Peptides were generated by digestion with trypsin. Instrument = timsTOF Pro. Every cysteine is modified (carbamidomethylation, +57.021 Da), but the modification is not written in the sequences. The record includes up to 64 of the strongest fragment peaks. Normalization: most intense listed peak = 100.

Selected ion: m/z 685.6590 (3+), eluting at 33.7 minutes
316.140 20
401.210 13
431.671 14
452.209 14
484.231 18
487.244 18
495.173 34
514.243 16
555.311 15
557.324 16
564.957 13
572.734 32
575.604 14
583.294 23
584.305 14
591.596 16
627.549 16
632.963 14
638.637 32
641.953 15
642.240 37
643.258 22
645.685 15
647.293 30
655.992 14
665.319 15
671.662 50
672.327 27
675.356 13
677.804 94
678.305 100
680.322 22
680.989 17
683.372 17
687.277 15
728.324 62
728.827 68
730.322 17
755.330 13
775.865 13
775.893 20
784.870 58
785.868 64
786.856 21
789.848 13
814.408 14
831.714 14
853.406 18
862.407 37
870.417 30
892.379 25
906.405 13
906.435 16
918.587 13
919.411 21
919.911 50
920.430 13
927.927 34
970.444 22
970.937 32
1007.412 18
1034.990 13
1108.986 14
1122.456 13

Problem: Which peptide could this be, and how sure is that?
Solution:
1. VTDK[Carbamyl]LTPIHDHIFCCR (90%)

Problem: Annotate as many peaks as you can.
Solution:
* 487.244 = b4
* 495.173 = y3
* 572.734 = y8²⁺
* 642.240 = y4
* 677.804 = y10²⁺
* 678.305 = y10²⁺+i
* 728.324 = y11²⁺
* 728.827 = y11²⁺+i
* 775.865 = y12-H2O²⁺
* 784.870 = y12²⁺
* 870.417 = y13²⁺
* 892.379 = y6
* 919.411 = y14-NH3²⁺
* 927.927 = y14²⁺
* 1007.412 = y7

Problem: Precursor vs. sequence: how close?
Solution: Calculation gives m/z 685.6681, hence an error of -13.3 ppm.

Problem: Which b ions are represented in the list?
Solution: b4.

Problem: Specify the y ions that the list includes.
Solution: y3, y4, y6, y7, y8, y10, y11, y12, y13 and y14.

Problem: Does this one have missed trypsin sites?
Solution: No site was missed.